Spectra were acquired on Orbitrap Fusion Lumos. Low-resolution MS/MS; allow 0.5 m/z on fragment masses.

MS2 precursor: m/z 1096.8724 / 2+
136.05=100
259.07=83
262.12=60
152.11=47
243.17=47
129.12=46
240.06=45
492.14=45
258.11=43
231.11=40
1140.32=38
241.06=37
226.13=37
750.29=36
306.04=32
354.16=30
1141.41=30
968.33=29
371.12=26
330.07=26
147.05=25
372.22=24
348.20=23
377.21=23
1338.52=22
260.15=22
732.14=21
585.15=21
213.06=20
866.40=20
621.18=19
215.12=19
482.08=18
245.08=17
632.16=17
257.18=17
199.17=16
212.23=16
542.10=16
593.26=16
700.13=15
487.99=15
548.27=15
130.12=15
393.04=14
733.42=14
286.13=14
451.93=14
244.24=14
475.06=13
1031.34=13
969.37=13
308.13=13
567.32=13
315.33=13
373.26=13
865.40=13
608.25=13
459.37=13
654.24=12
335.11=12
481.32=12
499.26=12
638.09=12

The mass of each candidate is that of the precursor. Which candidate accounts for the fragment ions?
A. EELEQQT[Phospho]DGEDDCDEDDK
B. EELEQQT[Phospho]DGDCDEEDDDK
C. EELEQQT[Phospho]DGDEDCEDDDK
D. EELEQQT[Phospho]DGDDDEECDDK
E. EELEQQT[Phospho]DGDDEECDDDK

The answer is EELEQQT[Phospho]DGDCDEEDDDK, option B.

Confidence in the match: 0.99
Peak annotations:
- y1-H2O, 129.12
- y1, 147.05
- a2, 231.11
- y2-NH3, 245.08
- b2, 259.07
- y2, 262.12
- b3-H2O, 354.16
- y3, 377.21
- y4-NH3, 475.06
- y4, 492.14
- y9 2+, 542.10
- y5, 621.18
- y6, 750.29
- y7, 865.40
- y8, 968.33
- y8 iso1, 969.37
- y10, 1140.32
- y10 iso1, 1141.41
- y12-H3PO4, 1338.52